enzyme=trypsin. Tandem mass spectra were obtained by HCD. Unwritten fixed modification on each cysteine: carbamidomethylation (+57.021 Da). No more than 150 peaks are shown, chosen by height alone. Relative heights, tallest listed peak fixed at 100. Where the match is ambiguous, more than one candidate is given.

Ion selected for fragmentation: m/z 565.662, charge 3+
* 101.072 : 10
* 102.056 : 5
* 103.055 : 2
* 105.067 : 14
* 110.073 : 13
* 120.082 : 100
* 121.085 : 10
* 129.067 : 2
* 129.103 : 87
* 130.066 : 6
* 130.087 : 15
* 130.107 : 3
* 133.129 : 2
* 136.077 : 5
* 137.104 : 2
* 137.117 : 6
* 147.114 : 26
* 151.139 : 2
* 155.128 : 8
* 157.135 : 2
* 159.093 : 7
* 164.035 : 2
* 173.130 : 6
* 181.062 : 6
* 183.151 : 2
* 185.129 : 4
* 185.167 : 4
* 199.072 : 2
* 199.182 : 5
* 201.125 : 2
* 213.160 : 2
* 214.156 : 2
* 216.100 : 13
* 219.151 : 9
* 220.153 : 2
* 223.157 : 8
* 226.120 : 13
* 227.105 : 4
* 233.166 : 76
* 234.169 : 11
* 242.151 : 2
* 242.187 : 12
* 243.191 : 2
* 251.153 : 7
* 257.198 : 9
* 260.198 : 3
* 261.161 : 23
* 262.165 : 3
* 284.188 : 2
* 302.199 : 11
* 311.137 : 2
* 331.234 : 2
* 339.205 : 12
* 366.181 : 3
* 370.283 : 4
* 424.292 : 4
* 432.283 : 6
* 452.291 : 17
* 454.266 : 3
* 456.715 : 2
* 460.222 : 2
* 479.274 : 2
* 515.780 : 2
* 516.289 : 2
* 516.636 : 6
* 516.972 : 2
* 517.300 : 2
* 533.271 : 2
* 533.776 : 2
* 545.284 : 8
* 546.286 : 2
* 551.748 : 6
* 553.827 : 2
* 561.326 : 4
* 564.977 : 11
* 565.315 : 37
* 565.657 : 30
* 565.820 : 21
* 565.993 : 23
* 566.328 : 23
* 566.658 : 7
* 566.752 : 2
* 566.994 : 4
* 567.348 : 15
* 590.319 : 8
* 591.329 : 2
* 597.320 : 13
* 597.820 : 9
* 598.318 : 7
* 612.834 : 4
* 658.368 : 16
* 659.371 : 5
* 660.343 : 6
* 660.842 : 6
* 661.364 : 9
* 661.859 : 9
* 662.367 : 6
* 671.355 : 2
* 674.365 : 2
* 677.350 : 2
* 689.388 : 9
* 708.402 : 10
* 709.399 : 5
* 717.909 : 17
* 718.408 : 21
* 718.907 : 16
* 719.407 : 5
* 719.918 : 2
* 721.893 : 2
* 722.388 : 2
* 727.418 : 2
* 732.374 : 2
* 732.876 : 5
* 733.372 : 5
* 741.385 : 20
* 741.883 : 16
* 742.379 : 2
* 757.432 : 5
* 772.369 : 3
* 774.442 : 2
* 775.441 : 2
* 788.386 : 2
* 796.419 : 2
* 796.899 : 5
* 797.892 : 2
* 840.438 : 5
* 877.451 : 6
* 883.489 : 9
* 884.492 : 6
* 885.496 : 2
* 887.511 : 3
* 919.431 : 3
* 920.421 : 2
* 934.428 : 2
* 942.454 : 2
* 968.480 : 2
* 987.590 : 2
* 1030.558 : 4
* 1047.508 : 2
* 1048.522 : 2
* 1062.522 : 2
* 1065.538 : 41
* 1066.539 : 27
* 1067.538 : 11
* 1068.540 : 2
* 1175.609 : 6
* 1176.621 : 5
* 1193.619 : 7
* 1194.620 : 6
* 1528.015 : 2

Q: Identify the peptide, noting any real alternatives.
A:
- FIIKKPEMFETAIK (very high)

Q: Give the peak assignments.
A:
147.114: y1
260.198: y2
331.234: y3
432.283: y4
561.326: y5
708.402: y6
968.480: y8
1065.538: y9
533.271: y9++
1193.619: y10
597.320: y10++
661.364: y11++
717.909: y12++
774.442: y13++
516.636: y13+++
261.161: b2
129.103: y1-H2O
130.087: y1-NH3
242.187: y2-H2O
1048.522: y9-NH3
1175.609: y10-H2O
674.365: b11-NH3++
233.166: a2
565.657: prec+++
157.135: int. AI-CO
185.129: int. AI
227.105: int. PE
257.198: int. KK
370.283: int. IKK
102.056: immonium E
120.082: immonium F
121.085: immonium F iso1
130.107: y1-H2O iso1
234.169: a2 iso1
243.191: y2-H2O iso1
262.165: b2 iso1
516.972: y13+++ iso1
533.776: y9++ iso1
565.993: prec+++ iso1
566.328: prec+++ iso2
566.658: prec+++ iso3
597.820: y10++ iso1
598.318: y10++ iso2
718.408: y12++ iso1
718.907: y12++ iso2
719.407: y12++ iso3
1066.539: y9 iso1
1067.538: y9 iso2
1068.540: y9 iso3
1176.621: y10-H2O iso1
1194.620: y10 iso1